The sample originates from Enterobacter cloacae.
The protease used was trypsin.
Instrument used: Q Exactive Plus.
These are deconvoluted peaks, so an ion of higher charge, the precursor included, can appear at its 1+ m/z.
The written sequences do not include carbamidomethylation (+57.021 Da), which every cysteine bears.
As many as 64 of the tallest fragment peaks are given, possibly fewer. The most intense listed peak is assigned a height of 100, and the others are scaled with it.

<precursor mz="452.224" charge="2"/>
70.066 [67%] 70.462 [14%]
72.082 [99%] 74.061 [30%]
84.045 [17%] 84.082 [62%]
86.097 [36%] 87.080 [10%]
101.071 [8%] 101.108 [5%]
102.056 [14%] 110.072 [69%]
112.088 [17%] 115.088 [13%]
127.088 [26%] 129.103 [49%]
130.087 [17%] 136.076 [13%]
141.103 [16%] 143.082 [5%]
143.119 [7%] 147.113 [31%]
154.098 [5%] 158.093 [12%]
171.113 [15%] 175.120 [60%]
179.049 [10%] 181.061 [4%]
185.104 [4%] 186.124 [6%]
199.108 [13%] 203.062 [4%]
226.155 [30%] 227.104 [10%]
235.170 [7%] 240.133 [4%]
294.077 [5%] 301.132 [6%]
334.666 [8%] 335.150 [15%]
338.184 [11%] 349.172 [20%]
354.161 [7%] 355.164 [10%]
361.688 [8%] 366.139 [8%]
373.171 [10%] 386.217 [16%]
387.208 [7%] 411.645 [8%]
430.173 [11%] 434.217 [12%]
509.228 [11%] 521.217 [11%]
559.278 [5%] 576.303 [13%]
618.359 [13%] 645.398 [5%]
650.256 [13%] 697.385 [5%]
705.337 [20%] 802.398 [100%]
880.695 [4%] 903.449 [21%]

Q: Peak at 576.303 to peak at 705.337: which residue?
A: The distance between the peaks is 129.034, which fits the residue mass of glutamate (E), 129.043.

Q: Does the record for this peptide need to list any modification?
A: The answer is no.

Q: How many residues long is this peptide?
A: 8 residues.

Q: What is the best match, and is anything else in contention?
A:
1. TPEQVSDK (0.98)

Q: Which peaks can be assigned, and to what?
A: imm P at 70.066 | imm V at 72.082 | a1 at 74.061 | imm E-H2O at 84.045 | imm K-NH3 at 84.082 | imm Q at 101.071 | imm K at 101.108 | imm E at 102.056 | y1-H2O at 129.103 | y1-NH3 at 130.087 | y1 at 147.113 | a2 at 171.113 | b2 at 199.108 | y3 at 349.172 | PEQ internal at 355.164 | y5-NH3 at 559.278 | y5 at 576.303 | y6 at 705.337 | y7 at 802.398 | p at 903.449

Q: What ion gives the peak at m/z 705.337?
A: At m/z 705.337: y6, corresponding to the last 6 residues (EQVSDK), charge 1+.

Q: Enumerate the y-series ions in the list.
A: y1, y3, y5, y6 and y7.

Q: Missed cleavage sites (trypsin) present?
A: The peptide contains none.

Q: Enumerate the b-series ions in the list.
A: b2.